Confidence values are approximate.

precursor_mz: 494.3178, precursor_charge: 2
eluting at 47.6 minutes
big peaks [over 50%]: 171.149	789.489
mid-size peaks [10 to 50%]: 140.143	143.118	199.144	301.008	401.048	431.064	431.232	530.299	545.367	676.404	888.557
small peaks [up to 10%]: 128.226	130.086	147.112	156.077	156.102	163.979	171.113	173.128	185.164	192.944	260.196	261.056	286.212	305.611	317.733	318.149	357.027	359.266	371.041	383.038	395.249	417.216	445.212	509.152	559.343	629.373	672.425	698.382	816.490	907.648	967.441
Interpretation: VVLMK[+58.0055]VLK - moderate, 75%; or anything else - very low, 25%
Precursor neutral mass: 986.621 Da
Identified fragments:
y1-NH3	130.086
y1	147.112
a2	171.149
b2	199.144
y2	260.196
internal MK[+58.0055]	318.149
y3	359.266
y6++	395.249
internal MK[+58.0055]V	417.216
internal LMK[+58.0055]	431.232
internal VLMK[+58.0055]	530.299
y4	545.367
b5	629.373
y5	676.404
y6	789.489
y7	888.557

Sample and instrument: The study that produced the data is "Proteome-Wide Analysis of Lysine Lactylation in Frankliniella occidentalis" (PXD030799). The sample material stems from Frankliniella sp. BIOUG14947-G11. Conditions of this sample: material: whole insect; extract: anti-lactyllysine immunoaffinity enrichment. The sample was digested using trypsin. Instrument = Q Exactive HF; fragmentation = HCD.